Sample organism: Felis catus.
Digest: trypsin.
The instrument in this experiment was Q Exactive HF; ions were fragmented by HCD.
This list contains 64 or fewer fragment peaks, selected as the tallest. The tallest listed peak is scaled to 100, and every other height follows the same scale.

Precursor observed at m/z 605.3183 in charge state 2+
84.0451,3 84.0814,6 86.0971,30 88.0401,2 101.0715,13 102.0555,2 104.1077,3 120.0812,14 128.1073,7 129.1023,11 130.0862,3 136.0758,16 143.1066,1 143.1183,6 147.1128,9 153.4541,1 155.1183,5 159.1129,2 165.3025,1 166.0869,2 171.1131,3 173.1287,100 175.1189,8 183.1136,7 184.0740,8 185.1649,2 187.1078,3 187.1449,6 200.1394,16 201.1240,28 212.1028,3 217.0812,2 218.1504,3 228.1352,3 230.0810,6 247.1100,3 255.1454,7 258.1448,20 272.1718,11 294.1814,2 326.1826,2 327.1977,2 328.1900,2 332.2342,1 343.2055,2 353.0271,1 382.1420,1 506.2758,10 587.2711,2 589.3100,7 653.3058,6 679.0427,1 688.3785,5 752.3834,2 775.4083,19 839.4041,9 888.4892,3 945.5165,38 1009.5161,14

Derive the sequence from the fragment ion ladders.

Taking the precursor at m/z 605.3183 with its charge of 2+, we get a neutral mass of 1208.622 Da.

y ions read from the C-terminal end; the starting point is water plus a proton (19.018):
y1 175.1189: +156.1011 = R
y2 272.1718: +97.0529 = P
y3 343.2055: +71.0337 = A
y4 506.2758: +163.0703 = Y
y5 653.3058: +147.0300 = M(+15.99)
y6 752.3834: +99.0776 = V
y7 839.4041: +87.0207 = S
y9 1009.5161: +170.1120 = maybe A + V, or G + L/I; order not shown
Last y ion to MH+: 200.11 = maybe L/I + S, or T + V; order not shown

b series (read from the N-terminus; start 1.007, a proton):
b2 201.1240: +200.1167 = maybe L/I + S, or T + V; order not shown
b3 258.1448: +57.0208 = G

The complement of y 839.4041 lies 113.09 from b 258.1448: L/I

The steps fix (200.1167 Da)GLSVM(ox)YAPR, where a mass stands for residues that they leave open. L stands for leucine or isoleucine, which have the same mass.

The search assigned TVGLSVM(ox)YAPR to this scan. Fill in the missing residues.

TV accounts for the 200.1167 gap (calc. 200.116).
Calculated mass 1208.622 Da; observed 1208.622 Da.

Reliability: almost certain, 99%
Fragment ions:
mz,ion
175.1189,y1
272.1718,y2
343.2055,y3
506.2758,y4
653.3058,y5
752.3834,y6
839.4041,y7
1009.5161,y9
201.1240,b2
258.1448,b3
255.1454,y2-NH3
326.1826,y3-NH3
589.3100,y5-CH4SO
688.3785,y6-CH4SO
775.4083,y7-CH4SO
888.4892,y8-CH4SO
945.5165,y9-CH4SO
183.1136,b2-H2O
173.1287,a2
143.1183,internal GL-CO
159.1129,internal SV-CO
171.1131,internal GL
187.1078,internal SV
247.1100,internal VM(ox)
382.1420,internal M(ox)YA
86.0971,immonium L/I
136.0758,immonium Y